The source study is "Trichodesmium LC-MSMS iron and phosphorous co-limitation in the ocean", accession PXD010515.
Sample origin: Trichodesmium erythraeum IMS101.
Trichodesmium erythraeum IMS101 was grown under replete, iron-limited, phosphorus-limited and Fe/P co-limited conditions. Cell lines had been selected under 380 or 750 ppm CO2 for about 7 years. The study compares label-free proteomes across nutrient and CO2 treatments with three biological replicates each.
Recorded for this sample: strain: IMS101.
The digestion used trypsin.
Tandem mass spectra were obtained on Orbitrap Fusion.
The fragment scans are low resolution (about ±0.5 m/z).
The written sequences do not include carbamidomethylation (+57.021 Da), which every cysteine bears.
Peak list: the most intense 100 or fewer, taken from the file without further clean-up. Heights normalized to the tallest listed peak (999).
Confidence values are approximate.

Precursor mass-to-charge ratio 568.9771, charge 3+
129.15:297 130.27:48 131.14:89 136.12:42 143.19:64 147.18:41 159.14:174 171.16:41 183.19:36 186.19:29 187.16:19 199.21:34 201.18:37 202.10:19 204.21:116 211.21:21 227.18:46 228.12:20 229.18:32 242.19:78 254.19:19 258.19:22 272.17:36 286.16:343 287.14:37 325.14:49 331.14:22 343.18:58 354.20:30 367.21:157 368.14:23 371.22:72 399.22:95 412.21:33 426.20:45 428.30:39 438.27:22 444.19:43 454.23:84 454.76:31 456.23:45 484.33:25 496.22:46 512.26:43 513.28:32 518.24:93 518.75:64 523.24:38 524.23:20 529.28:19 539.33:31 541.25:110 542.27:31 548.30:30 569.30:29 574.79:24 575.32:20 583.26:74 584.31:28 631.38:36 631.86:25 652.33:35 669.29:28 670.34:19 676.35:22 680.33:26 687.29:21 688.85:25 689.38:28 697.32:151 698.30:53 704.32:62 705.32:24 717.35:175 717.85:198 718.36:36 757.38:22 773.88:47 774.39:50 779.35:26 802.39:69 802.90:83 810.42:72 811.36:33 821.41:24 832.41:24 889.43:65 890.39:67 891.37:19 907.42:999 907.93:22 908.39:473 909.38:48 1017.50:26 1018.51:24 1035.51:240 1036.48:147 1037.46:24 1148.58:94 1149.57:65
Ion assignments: 147.18 y1, 204.21 y2, 367.21 y3, 496.22 y4, 583.26 y5, 697.32 y6, 810.42 y7, 907.42 y8, 454.23 y8(2+), 1035.51 y9, 518.24 y9(2+), 1148.58 y10, 574.79 y10(2+), 631.38 y11(2+), 688.85 y12(2+), 717.85 y13(2+), 773.88 y14(2+), 802.90 y15(2+), 159.14 b2, 272.17 b3, 444.19 b5, 129.15 y1-H2O, 426.20 b5-H2O, 539.33 b6-H2O, 652.33 b7-H2O, 131.14 a2, 136.12 imm. Y, 368.14 y3+i, 584.31 y5+i, 698.30 y6+i, 811.36 y7+i, 1036.48 y9+i, 1149.57 y10+i
Proposed sequence: TGLGDILKPLNSEYGK
Confidence in the match: 99%
Mods: none
Elemental formula: C76H125N19O25
Error: +0.0 ppm
Share of listed intensity explained: 53%
Source protein: Photosystem II reaction center protein H (psbH, Q110N3)
Location: 5-20